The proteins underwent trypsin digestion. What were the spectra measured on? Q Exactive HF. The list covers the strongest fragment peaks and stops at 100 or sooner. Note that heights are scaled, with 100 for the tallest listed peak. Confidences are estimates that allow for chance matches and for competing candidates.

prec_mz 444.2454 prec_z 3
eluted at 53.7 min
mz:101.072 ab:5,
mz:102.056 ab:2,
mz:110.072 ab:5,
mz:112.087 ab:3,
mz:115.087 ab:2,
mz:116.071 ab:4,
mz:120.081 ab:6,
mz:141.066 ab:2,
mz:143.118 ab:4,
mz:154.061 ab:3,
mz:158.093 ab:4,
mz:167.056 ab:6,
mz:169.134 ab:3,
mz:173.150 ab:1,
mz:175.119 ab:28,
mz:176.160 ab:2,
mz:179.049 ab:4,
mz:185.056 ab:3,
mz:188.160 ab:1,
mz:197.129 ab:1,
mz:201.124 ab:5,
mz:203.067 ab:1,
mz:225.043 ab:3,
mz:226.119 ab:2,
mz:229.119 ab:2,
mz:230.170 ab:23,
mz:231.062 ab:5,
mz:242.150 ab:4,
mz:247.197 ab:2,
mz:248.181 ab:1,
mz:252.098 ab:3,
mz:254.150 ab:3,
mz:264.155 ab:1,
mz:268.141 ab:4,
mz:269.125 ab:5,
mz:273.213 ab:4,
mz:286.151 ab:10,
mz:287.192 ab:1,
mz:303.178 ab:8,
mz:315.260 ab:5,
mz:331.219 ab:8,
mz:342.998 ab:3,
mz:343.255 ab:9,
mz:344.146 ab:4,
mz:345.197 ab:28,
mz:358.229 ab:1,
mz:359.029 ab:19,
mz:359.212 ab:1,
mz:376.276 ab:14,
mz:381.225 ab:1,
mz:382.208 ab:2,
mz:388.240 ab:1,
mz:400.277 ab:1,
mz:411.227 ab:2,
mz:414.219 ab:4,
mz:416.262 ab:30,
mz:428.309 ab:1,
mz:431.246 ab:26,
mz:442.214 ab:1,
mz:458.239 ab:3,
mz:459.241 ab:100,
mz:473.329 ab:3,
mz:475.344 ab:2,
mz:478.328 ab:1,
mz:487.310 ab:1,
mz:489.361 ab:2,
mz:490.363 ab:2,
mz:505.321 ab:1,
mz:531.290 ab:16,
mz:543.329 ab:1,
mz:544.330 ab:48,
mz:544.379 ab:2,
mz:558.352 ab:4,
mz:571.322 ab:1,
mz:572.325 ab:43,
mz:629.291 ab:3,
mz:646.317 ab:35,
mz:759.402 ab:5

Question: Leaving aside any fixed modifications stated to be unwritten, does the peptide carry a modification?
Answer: Yes, it has a TMT 6/10/11-plex tag on the N-terminus.

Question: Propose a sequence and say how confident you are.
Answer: [TMT6plex]-DNLIDDLQR
Estimated probability: 99%

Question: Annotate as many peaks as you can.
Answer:
- 101.07: imm. Q
- 112.09: imm. R-17
- 158.09: y1-17
- 175.12: y1
- 201.12: ID-28 internal
- 203.07: DD-28 internal
- 229.12: ID internal
- 230.17: whole tag
- 231.06: DD internal
- 242.15: LQ internal
- 286.15: y2-17
- 303.18: y2
- 344.15: IDD internal
- 345.20: b1
- 416.26: y3
- 431.25: a2
- 442.21: b2-17
- 459.24: b2
- 531.29: y4
- 544.33: a3
- 572.33: b3
- 629.29: y5-17
- 646.32: y5
- 759.40: y6

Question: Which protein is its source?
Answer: Desmin (Des, P31001), residues 180 to 188.

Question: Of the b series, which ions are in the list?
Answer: b1, b2 and b3.

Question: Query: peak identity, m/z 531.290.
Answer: The ion y4 accounts for m/z 531.290: the last 4 residues (DLQR), charge 1+.

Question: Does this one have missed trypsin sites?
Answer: It has none.